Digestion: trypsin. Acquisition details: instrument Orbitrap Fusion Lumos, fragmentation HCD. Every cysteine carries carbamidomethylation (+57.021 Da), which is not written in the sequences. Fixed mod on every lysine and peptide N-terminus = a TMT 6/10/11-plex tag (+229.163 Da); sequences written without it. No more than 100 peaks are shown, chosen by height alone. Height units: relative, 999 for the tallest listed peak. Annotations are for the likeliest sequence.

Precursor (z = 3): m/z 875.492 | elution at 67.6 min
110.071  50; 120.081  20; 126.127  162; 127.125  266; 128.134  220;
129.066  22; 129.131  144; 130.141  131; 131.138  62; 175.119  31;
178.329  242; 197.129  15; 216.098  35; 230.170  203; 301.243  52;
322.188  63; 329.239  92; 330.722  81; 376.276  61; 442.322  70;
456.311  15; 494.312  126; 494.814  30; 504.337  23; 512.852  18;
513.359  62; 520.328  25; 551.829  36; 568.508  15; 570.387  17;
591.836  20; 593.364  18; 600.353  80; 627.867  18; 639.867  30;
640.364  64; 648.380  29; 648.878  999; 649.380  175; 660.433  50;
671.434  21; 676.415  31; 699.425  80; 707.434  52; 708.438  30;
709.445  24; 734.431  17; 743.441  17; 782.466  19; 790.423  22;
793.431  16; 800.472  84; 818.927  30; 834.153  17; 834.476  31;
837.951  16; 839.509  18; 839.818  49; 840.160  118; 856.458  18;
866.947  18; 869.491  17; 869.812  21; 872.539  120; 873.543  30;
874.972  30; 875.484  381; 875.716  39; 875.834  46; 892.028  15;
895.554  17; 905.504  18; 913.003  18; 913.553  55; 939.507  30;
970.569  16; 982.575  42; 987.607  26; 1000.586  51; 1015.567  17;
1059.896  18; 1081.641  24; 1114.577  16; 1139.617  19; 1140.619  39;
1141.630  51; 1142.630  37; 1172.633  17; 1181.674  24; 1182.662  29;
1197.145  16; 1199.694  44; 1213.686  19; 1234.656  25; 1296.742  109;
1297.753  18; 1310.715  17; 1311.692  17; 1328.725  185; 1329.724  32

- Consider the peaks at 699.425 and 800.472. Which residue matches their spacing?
  Observed 101.047, residue mass 101.048, matched to threonine (T).

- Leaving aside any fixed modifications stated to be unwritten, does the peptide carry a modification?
  No, none.

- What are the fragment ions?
  126.127 (tag reporter), 127.125 (tag reporter), 128.134 (tag reporter), 129.066 (int AG), 129.131 (tag reporter), 130.141 (tag reporter), 131.138 (tag reporter), 230.170 (intact tag), 301.243 (a1+), 329.239 (b1+), 330.722 (y3++), 376.276 (y1+), 442.322 (b2+), 494.312 (y6++), 494.814 (y6++ iso1), 504.337 (y2+), 513.359 (b3+), 551.829 (y7++), 570.387 (b4+), 591.836 (y8-NH3++), 600.353 (y8++), 639.867 (y9-H2O++), 640.364 (y9-NH3++), 648.878 (y9++), 649.380 (y9++ iso1), 660.433 (y3+), 699.425 (b5+), 782.466 (b6-H2O+), 800.472 (b6+), 856.458 (y13++), 869.491 (p-H2O+++), 869.812 (p-NH3+++), 895.554 (b7-H2O+), 913.003 (y14++), 913.553 (b7+), 982.575 (b8-H2O+), 987.607 (y6+), 1000.586 (b8+), 1081.641 (b9-H2O+), 1139.617 (y19-H2O++), 1181.674 (y8-H2O+), 1182.662 (y8-NH3+), 1199.694 (y8+), 1213.686 (b10+), 1296.742 (y9+), 1297.753 (y9+ iso1), 1310.715 (b11-H2O+), 1311.692 (b11-NH3+), 1328.725 (b11+), 1329.724 (b11+ iso1)

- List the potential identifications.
  VLAGETLSVNDPPDVLDRQK - secure

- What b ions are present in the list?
  b1, b2, b3, b4, b5, b6, b7, b8, b10 and b11.